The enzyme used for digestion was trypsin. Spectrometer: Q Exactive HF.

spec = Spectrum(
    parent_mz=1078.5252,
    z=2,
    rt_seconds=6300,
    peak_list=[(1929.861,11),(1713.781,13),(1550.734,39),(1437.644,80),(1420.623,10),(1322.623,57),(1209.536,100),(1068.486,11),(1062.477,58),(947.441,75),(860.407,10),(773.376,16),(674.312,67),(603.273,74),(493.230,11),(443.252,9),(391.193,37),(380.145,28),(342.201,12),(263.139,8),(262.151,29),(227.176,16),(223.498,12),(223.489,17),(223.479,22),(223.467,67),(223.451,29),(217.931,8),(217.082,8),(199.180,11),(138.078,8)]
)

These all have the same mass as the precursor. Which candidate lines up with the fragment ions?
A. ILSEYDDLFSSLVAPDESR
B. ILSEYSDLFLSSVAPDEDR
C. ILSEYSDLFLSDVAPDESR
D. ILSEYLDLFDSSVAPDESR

D (ILSEYLDLFDSSVAPDESR). How many b and y ions match? 10 for A, 5 for B, 10 for C and 16 for D.

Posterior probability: 99%
Fragment annotation:
262.15  y2
391.19  y3
603.27  y5
674.31  y6
773.38  y7
860.41  y8
947.44  y9
1062.48  y10
1209.54  y11
1322.62  y12
1437.64  y13
1550.73  y14
1713.78  y15
1929.86  y17
227.18  b2
443.25  b4
1420.62  y13-17
199.18  a2
217.08  int SE
342.20  int LDL
380.15  int SEY
493.23  int LSEY